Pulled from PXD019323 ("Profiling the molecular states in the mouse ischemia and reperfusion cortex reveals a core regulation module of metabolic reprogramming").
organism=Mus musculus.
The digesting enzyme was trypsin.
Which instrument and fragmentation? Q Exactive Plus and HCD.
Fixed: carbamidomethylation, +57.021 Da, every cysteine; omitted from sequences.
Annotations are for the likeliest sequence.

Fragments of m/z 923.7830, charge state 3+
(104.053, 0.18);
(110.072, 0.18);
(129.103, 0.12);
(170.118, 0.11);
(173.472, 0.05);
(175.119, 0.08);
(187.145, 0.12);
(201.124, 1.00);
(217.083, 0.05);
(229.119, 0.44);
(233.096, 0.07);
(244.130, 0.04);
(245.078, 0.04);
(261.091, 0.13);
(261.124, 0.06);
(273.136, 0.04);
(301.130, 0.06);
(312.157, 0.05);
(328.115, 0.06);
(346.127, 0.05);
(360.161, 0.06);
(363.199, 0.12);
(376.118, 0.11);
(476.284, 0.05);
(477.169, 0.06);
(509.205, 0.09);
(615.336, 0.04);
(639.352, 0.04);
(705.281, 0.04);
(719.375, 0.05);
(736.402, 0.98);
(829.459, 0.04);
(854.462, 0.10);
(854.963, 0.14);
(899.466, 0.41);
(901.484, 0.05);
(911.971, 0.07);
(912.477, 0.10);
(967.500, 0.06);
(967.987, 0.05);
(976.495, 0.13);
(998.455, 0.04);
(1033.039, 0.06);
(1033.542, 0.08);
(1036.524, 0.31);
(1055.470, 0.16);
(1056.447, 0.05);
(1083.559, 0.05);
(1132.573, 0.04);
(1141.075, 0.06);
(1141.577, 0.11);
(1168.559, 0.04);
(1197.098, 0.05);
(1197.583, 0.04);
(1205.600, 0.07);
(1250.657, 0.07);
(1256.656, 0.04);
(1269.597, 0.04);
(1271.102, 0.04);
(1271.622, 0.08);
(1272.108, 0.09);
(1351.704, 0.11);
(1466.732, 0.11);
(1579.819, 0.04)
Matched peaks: imm. M (104.053), imm. H (110.072), y1 (175.119), a2 (201.124), internal-DT (217.083), b2 (229.119), internal-ME-CO (233.096), internal-DK (244.130), internal-ED (245.078), internal-ME (261.091), internal-YP (261.124), internal-HY-CO (273.136), internal-HY (301.130), internal-EDT-H2O (328.115), internal-EDT (346.127), b3 (360.161), y3 (363.199), internal-MED (376.118), y4 (476.284), internal-MEDT (477.169), y5 (639.352), b6 (705.281), y6-NH3 (719.375), y6 (736.402), y13^2+ (854.462), y13^2+ isotope (854.963), y7 (899.466), y14^2+ (911.971), y14^2+ isotope (912.477), y15-NH3^2+ (967.987), y15^2+ (976.495), y16^2+ (1033.039), y16^2+ isotope (1033.542), y8 (1036.524), y17^2+ (1083.559), y18^2+ (1141.075), y18^2+ isotope (1141.577), y19^2+ (1205.600), y9 (1250.657), y10 (1351.704), y11 (1466.732), y12 (1579.819)
Likeliest peptide: DIMEDTIEDKLDTK[hydroxyisobutyryl]HYPYISTR (highly likely)
Monoisotopic mass: 2768.3215 Da
Precursor mass error: +2.1 ppm
Explained intensity: 81%
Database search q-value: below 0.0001
Protein: Syntaxin-binding protein 1 (Stxbp1, O08599)
Position in protein: 484-505
Observed mass: 2768.327 Da